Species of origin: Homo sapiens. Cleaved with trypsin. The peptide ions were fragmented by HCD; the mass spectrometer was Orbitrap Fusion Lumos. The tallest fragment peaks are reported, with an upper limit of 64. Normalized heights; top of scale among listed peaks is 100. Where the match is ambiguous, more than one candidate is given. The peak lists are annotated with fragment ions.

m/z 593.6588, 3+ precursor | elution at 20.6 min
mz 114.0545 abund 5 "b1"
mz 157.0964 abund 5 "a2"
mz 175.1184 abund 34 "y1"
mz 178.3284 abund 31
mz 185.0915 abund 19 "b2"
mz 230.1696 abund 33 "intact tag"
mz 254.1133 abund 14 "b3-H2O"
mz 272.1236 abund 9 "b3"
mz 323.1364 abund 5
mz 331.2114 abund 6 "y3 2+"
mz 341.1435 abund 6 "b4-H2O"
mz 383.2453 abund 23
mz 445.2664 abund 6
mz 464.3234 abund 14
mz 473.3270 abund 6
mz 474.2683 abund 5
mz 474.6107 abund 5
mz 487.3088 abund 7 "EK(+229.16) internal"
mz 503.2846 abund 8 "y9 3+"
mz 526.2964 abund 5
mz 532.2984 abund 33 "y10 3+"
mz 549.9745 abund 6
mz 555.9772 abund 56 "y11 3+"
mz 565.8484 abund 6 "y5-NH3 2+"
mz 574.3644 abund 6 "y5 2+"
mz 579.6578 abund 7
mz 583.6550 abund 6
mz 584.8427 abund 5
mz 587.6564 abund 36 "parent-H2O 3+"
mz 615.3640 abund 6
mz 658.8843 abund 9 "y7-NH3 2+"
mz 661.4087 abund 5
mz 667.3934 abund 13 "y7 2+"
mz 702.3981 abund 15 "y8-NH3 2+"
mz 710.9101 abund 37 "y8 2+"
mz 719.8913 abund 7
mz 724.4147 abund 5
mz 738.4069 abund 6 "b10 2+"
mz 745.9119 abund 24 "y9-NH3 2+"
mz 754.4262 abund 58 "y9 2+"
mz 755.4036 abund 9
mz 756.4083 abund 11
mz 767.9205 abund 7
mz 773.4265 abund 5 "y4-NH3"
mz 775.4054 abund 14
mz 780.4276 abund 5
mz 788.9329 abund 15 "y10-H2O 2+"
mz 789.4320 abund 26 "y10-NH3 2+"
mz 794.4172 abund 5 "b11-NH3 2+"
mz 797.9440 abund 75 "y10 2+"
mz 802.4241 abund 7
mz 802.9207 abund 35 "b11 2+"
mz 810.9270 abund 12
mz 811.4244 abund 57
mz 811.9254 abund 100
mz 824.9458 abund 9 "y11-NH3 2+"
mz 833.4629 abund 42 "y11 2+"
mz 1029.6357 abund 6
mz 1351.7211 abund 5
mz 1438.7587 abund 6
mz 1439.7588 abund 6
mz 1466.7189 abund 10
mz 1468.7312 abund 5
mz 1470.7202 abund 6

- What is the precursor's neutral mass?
  The calculation (m/z − 1.00728) × 3 returns 1777.955 Da.

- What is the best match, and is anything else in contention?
  (+42.01)-AASSSGEK(+229.16)EK(+229.16)ER 99%